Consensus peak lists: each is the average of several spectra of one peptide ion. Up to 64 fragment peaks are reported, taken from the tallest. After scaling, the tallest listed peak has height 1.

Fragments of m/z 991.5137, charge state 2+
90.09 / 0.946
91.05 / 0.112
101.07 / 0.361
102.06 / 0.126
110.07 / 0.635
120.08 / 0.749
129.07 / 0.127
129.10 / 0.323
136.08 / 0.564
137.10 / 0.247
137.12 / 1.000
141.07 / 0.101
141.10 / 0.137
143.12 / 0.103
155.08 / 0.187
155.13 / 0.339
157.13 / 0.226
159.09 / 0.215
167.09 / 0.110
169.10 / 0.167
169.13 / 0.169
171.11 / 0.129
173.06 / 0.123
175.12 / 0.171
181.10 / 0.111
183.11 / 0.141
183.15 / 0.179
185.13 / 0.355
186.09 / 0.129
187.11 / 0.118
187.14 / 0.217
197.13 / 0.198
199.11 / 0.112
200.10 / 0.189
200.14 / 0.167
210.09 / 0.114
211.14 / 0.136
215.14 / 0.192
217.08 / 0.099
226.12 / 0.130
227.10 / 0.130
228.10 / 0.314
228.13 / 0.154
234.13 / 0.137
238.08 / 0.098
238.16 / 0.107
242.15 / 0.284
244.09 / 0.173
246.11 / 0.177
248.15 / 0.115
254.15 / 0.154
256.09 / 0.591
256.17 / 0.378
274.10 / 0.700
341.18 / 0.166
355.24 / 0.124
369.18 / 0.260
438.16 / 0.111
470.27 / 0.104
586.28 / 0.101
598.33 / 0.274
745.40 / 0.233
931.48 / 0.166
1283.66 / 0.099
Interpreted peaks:
m/z 155.13: y(1)
m/z 256.17: y(2)
m/z 355.24: y(3)
m/z 470.27: y(4)
m/z 598.33: y(6)
m/z 745.40: y(7)
m/z 931.48: y(8)
m/z 1283.66: y(11)
m/z 173.06: b(2)
m/z 274.10: b(3)
m/z 586.28: b(6)
m/z 137.12: y(1)-18
m/z 238.16: y(2)-18
m/z 256.09: b(3)-18
m/z 369.18: b(4)-18
m/z 246.11: a(3)
m/z 244.09: int(GAD)
m/z 101.07: imm Q
m/z 102.06: imm E
m/z 120.08: imm F
m/z 159.09: imm W
Suggested sequence: DGTLQALSEK(+8.01)WFGADVTK(+8.01)
Match probability: 0.99
Lower-ranked matches: none found
Formula: C76[13C]12H136N18[15N]4O29; Calculated monoisotopic mass: 1981.0128 Da; Matched intensity: 42%; Protein: L-cystine-binding protein TcyJ (tcyJ, P0AEM9); Residues: 249-266

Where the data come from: Organism of origin: Escherichia coli. The method of fragmentation was HCD.